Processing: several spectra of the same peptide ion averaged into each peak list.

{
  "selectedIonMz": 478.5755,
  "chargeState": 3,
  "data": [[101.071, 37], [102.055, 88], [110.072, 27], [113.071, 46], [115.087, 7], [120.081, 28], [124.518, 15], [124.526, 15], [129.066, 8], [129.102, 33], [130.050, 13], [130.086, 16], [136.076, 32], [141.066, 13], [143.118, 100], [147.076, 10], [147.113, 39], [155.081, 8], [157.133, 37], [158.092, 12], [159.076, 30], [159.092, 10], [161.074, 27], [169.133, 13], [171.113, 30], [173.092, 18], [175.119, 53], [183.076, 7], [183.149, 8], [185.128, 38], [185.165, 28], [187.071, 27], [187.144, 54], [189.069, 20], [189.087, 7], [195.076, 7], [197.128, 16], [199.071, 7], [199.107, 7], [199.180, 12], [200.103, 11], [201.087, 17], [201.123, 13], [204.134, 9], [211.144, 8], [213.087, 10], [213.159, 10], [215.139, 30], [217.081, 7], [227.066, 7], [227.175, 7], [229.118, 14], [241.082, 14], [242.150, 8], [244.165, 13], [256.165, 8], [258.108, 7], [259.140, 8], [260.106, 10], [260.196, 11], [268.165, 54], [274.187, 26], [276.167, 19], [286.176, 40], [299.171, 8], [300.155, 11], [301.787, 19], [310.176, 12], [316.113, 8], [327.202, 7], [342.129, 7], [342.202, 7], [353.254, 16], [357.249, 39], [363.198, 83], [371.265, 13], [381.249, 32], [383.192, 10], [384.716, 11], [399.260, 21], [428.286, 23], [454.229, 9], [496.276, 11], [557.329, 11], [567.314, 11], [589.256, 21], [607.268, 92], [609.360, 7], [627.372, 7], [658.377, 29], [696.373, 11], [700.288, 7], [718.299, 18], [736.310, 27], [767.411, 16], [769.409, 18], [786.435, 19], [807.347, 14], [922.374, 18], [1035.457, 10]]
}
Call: LATIIDAEEDSTR
Probability correct: 0.99
Modified residues: none; Intensity explained: 36%; Cleavages seen: 10 of 12; Protein's organism: Escherichia coli
What each peak is:
m/z 102.055: imm. E
m/z 157.133: a2
m/z 158.092: y1-NH3
m/z 175.119: y1
m/z 185.128: b2
m/z 259.140: y2-NH3
m/z 268.165: b3-H2O
m/z 276.167: y2
m/z 286.176: b3
m/z 300.155: int IDA
m/z 316.113: int DAE
m/z 342.202: int IID
m/z 363.198: y3
m/z 371.265: a4
m/z 381.249: b4-H2O
m/z 399.260: b4
m/z 589.256: y5-H2O
m/z 607.268: y5
m/z 609.360: b6-H2O
m/z 627.372: b6
m/z 718.299: y6-H2O
m/z 736.310: y6
m/z 807.347: y7
m/z 922.374: y8
m/z 1035.457: y9

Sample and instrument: The material is from Escherichia coli. Fragmented using HCD.